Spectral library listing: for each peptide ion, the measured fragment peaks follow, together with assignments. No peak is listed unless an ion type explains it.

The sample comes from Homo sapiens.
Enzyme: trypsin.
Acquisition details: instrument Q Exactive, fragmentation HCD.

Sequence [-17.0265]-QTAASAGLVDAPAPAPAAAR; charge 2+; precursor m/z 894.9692
175.119; 0.181 "y(1)"
284.124; 0.157 "b(3)"
355.162; 0.410 "b(4)"
424.185; 0.120 "b(5)-H2O"
442.200; 0.130 "b(5)"
485.284; 0.229 "y(5)"
495.221; 0.315 "b(6)-H2O"
513.235; 0.146 "b(6)"
570.252; 0.650 "b(7)"
653.374; 0.121 "y(7)"
821.467; 1.000 "y(9)"
892.502; 0.424 "y(10)"
1007.527; 0.408 "y(11)"
1106.595; 0.345 "y(12)"
1276.701; 0.155 "y(14)"
1277.709; 0.172 "y(14) iso1"
Probability: 0.99